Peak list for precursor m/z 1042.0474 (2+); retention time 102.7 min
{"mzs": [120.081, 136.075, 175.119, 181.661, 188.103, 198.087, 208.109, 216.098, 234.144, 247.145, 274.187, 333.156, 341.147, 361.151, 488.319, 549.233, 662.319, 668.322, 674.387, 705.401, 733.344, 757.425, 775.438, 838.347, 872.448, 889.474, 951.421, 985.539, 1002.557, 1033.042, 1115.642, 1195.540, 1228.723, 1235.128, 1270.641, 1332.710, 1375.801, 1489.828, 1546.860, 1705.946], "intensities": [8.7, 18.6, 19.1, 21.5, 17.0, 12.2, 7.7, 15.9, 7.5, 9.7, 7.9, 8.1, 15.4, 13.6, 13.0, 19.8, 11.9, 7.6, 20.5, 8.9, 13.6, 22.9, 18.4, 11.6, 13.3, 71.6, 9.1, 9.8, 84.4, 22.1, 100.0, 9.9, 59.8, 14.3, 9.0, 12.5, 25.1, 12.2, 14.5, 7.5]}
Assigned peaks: 120.081 imm. F; 136.075 imm. Y; 175.119 y1; 188.103 a2; 198.087 b2-H2O; 216.098 b2; 274.187 y2; 361.151 b3-H2O; 488.319 y4; 674.387 y6; 757.425 y7-H2O; 775.438 y7; 872.448 y8-NH3; 889.474 y8; 951.421 b9-NH3; 985.539 y9-NH3; 1002.557 y9; 1033.042 prec-H2O++; 1115.642 y10; 1228.723 y11; 1375.801 y12; 1489.828 y13; 1546.860 y14
Top candidate: NTYGTGNFLLLNTGETIVR
Estimated confidence: 99%
PTMs: none
Monoisotopic mass: 2082.0746 Da
Precursor error: +2.7 ppm
Share of listed intensity explained: 76%
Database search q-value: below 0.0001
Protein match: Glycerol kinase (glpK, P9WPK1)
Precursor neutral mass: 2082.080 Da
Order not fixed by the main ion series: N1-T2, Y3-T5, G14-E15, T16-I17

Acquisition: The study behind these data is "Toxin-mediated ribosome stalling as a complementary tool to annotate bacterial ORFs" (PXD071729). Sample organism: Mycobacterium tuberculosis H37Rv. Enzyme used for proteolysis: trypsin. The mass spectrometer used for acquisition was Orbitrap Eclipse.